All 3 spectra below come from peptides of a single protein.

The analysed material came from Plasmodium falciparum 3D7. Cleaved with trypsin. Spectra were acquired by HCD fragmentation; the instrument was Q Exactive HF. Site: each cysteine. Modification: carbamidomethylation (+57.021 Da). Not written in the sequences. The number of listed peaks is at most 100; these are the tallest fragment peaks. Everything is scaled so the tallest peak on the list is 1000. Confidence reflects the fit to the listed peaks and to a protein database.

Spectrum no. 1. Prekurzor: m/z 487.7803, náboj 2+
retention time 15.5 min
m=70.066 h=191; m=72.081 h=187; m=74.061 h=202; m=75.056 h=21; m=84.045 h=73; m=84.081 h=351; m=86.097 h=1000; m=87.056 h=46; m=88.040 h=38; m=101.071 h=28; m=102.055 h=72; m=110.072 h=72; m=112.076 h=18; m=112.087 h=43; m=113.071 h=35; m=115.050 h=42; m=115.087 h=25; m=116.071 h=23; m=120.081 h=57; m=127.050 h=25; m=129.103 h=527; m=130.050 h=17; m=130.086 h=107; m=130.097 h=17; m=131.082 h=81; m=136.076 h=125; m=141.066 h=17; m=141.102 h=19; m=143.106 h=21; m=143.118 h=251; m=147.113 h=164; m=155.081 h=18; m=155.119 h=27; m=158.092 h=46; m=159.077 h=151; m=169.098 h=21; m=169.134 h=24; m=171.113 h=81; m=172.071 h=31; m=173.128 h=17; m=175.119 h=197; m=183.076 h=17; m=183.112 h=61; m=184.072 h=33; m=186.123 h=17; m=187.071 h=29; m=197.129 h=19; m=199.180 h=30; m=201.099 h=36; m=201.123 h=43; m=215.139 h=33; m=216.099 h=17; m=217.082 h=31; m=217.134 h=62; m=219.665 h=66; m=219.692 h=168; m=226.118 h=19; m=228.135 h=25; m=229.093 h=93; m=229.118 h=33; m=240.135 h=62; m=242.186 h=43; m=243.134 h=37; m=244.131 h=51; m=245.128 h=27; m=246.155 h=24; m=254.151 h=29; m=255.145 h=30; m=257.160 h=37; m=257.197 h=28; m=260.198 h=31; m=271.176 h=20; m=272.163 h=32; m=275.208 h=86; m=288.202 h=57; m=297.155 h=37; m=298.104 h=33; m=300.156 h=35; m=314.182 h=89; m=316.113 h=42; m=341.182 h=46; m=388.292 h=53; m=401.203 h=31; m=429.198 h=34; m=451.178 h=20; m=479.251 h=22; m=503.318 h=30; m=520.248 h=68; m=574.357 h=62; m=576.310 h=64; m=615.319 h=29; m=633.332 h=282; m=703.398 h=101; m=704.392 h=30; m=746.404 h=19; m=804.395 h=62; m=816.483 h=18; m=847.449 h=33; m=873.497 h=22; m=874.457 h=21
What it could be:
1. TGLEADIKK, probability 0.99
Ions assigned:
- 74.06: a1
- 84.05: immonium E-H2O
- 84.08: immonium K-NH3
- 86.10: immonium L/I
- 88.04: immonium D
- 102.06: immonium E
- 129.10: y1-H2O
- 130.09: y1-NH3
- 131.08: a2
- 141.07: b2-H2O
- 147.11: y1
- 159.08: b2
- 254.15: b3-H2O
- 257.20: y2-H2O
- 272.16: b3
- 275.21: y2
- 298.10: EAD-H2O internal
- 300.16: GLE internal
- 316.11: EAD internal
- 388.29: y3
- 401.20: b4
- 429.20: LEAD internal
- 503.32: y4
- 574.36: y5
- 703.40: y6
- 816.48: y7
- 873.50: y8

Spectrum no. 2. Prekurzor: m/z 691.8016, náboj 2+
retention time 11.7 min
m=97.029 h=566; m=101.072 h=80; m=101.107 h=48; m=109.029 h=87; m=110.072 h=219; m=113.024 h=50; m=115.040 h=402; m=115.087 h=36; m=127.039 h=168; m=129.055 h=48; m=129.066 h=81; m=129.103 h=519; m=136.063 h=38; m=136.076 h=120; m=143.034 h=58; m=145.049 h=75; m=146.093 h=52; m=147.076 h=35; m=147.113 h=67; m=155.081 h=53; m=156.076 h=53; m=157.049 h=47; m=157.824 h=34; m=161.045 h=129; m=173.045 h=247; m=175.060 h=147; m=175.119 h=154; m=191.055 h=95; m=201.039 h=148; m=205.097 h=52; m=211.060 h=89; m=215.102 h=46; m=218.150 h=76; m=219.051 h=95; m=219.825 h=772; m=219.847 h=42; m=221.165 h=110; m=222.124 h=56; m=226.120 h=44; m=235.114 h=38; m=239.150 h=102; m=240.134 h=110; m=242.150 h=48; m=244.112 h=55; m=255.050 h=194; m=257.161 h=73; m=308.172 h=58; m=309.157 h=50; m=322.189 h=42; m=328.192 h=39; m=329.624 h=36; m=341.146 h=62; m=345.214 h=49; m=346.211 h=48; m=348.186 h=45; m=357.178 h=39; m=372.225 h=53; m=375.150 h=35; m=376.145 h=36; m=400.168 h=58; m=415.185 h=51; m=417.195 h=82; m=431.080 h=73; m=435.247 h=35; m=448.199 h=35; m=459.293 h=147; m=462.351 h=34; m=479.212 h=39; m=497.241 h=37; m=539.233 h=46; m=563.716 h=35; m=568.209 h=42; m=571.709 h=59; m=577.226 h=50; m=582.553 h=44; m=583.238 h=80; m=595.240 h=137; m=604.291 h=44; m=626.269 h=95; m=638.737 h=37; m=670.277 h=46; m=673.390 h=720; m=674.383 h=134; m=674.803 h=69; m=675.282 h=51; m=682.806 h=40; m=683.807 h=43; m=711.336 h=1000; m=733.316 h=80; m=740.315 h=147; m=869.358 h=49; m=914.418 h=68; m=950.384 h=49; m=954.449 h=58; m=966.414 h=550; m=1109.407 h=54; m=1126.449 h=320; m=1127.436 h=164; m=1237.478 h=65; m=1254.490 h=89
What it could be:
1. KQCPENSGCFR, probability 0.99
Ions assigned:
- 101.07: immonium Q
- 101.11: a1
- 175.12: y1
- 239.15: b2-H2O
- 240.13: b2-NH3
- 257.16: b2
- 322.19: y2
- 400.17: b3-NH3
- 417.20: b3
- 539.23: y4
- 563.72: y9++
- 626.27: y5
- 682.81: precursor-H2O++
- 740.32: y6
- 869.36: y7
- 966.41: y8
- 1109.41: y9-NH3
- 1126.45: y9
- 1237.48: y10-NH3
- 1254.49: y10

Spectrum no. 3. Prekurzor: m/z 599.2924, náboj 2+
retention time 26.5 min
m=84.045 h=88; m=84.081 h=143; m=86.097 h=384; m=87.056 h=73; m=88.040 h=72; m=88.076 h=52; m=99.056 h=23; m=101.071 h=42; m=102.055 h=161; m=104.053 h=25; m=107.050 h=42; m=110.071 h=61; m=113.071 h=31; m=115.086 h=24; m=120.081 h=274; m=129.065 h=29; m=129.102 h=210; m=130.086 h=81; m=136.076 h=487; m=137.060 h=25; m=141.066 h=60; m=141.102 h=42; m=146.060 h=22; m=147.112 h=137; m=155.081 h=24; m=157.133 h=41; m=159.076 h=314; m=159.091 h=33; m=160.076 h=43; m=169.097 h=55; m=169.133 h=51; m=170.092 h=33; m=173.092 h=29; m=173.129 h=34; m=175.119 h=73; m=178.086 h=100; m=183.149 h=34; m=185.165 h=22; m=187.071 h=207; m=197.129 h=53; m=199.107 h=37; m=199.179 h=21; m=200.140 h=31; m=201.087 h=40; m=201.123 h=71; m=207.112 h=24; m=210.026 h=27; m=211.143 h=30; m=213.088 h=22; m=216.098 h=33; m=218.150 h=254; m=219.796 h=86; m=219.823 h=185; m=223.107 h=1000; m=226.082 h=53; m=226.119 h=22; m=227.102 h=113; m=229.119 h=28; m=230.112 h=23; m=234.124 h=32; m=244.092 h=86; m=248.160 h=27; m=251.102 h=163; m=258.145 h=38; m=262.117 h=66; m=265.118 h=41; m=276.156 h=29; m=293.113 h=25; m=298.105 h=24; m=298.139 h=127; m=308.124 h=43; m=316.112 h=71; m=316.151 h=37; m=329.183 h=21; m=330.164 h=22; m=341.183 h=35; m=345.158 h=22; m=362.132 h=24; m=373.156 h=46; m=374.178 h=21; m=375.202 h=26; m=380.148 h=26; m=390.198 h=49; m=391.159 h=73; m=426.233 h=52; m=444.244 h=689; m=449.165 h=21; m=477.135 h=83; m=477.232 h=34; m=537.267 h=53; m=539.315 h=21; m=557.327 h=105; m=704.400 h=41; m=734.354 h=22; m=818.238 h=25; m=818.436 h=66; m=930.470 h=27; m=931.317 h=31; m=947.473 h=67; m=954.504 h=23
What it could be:
1. SYENFLPEAK, probability 0.99
Ions assigned:
- 84.05: immonium E-H2O
- 84.08: immonium K-NH3
- 86.10: immonium L/I
- 87.06: immonium N
- 102.06: immonium E
- 120.08: immonium F
- 129.10: y1-H2O
- 130.09: y1-NH3
- 136.08: immonium Y
- 147.11: y1
- 173.09: EA-CO internal
- 183.15: LP-CO internal
- 199.11: PE-CO internal
- 200.14: y2-H2O
- 201.09: EA internal
- 201.12: y2-NH3
- 211.14: LP internal
- 216.10: EN-CO internal
- 218.15: y2
- 223.11: a2
- 226.08: EN-H2O internal
- 227.10: PE internal
- 234.12: NF-CO internal
- 244.09: EN internal
- 251.10: b2
- 262.12: NF internal
- 265.12: YE-CO internal
- 293.11: YE internal
- 298.14: PEA internal
- 329.18: y3-H2O
- 330.16: y3-NH3
- 362.13: b3-H2O
- 375.20: NFL internal
- 380.15: b3
- 391.16: ENF internal
- 426.23: y4-H2O
- 444.24: y4
- 539.32: y5-H2O
- 557.33: y5
- 704.40: y6
- 818.44: y7
- 930.47: y8-NH3
- 947.47: y8

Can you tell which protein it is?
Merozoite surface protein 1 (MSP1, Q8I0U8).